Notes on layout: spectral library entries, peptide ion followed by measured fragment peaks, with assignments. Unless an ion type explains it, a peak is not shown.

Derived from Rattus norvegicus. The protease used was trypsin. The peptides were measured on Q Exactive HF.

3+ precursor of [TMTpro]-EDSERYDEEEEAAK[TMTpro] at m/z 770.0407
{434.258, 2} b1
{451.320, 6} y1
{522.357, 5} y2
{549.283, 6} b2
{593.394, 5} y3
{722.437, 4} y4
{765.359, 2} b4
{851.479, 2} y5
{904.431, 3} b5-17
{1109.564, 4} y7
{1199.549, 12} b7
{1328.593, 3} b8
{1457.635, 4} b9
{1586.678, 6} b10
{1687.723, 4} a11
{1715.717, 13} b11
{1759.831, 10} y12
{1786.756, 7} b12
{1857.793, 7} b13
{2308.105, 100} precursor
Assignment confidence: 0.99

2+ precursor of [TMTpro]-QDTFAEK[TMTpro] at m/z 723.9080
{305.214, 10} whole tag
{405.278, 3} a1
{433.273, 11} b1
{451.320, 17} y1
{548.300, 21} b2
{580.362, 10} y2
{649.347, 11} b3
{651.400, 15} y3
{714.902, 4} precursor-18^2
{768.421, 6} a4
{778.405, 2} b4-18
{796.416, 16} b4
{798.468, 9} y4
{839.458, 2} a5
{867.453, 16} b5
{899.515, 17} y5
{968.502, 3} a6
{996.495, 18} b6
{1014.547, 10} y6
{1446.807, 100} precursor
Assignment confidence: 0.99

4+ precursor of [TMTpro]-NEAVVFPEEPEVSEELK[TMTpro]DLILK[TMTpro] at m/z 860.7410
{120.081, 44} F immonium
{199.108, 12} int PE-28
{227.103, 32} int PE
{305.214, 10} whole tag
{326.171, 8} int PEV
{356.145, 27} int PEE
{451.320, 48} y1
{548.300, 13} b2
{564.404, 43} y2
{619.337, 47} b3
{677.488, 21} y3
{718.406, 100} b4
{790.573, 10} y4
{817.474, 99} b5
{905.600, 10} y5
{936.550, 7} a6
{964.544, 67} b6
{1319.680, 10} b9
{1337.902, 11} y6
{1450.986, 8} y7
{1796.103, 26} y10
{1895.173, 11} y11
{2121.267, 63} y13
{2250.314, 8} y14
{2476.407, 27} y16
Assignment confidence: 0.99

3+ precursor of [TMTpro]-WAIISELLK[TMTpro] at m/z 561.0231
{199.071, 6} int SE-18
{217.082, 11} int SE
{305.214, 9} whole tag
{451.320, 85} y1
{491.294, 12} b1
{564.404, 58} y2
{647.420, 7} a3
{675.414, 100} b3
{677.487, 15} y3
{788.498, 26} b4
{857.520, 29} b5-18
{875.531, 10} b5
{893.562, 7} y5
{986.563, 12} b6-18
{1004.573, 25} b6
Assignment confidence: 0.99